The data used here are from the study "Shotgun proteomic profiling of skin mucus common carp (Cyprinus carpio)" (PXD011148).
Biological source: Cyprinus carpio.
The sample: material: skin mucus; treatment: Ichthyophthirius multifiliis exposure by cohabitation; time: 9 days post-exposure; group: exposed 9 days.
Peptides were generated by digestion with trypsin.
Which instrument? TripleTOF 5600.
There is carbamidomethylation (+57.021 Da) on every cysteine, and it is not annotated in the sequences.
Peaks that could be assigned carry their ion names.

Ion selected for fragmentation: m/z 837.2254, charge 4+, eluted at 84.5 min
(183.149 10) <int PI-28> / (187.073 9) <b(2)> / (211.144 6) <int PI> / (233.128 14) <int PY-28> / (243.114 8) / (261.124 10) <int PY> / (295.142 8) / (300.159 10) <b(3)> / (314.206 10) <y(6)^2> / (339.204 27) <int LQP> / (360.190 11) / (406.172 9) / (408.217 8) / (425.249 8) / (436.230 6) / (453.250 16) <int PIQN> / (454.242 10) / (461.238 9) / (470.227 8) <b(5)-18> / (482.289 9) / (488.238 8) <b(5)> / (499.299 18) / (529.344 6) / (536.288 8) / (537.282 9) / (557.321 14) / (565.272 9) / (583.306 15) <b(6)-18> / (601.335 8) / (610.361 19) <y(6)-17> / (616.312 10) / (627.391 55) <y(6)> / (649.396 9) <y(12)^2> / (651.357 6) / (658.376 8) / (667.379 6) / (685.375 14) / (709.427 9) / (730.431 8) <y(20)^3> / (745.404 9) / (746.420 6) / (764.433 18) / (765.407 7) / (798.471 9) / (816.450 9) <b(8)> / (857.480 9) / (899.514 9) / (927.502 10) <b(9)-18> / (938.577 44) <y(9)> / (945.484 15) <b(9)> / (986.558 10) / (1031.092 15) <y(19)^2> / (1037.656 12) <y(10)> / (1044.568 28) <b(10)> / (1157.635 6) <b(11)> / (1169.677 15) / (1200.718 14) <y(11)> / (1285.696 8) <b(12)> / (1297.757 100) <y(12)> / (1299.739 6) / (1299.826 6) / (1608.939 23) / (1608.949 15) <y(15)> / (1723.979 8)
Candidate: GELSTIKSEVLQPIQNPTLPYVTPIPGGLRK
Estimated confidence: good, 90%
Modifications: none
Chemical formula: C152H253N39O45
Calculated monoisotopic mass: 3344.8708 Da
Precursor mass error: +0.5 ppm
Share of listed intensity explained: 60%
Bond coverage: 14 of 30
Protein match: Uncharacterized protein lgals4 isoform X3 (lgals4, A0A9R0BDJ3)
Organism: Cyprinus carpio
Residues whose order the peaks leave open: G1-E2, S4-T5, I6-S8, P13-N16, P17-L19, T23-I25, P26-K31